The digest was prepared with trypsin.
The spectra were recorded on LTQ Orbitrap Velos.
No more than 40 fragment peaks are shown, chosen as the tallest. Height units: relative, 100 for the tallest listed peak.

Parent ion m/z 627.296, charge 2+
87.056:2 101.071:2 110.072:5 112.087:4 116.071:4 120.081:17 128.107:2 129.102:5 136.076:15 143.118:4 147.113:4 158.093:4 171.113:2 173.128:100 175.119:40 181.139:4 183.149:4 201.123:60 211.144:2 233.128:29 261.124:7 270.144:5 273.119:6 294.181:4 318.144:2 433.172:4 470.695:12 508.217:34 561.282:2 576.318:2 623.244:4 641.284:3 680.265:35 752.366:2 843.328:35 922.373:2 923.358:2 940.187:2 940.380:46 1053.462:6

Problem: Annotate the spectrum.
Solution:
175.119 y1
508.217 y4
623.244 y5
680.265 y6
843.328 y7
940.380 y8
470.695 y8²⁺
1053.462 y9
201.123 b2
158.093 y1-NH3
273.119 y2-NH3
922.373 y8-H2O
923.358 y8-NH3
173.128 a2
183.149 int. LP-CO
211.144 int. LP
233.128 int. PY-CO
261.124 int. PY
318.144 int. PYG
433.172 int. PYGD
112.087 Imm-R-NH3
136.076 Imm-Y

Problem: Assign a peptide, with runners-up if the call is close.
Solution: SILPYGDSMDR
Confidence: 99%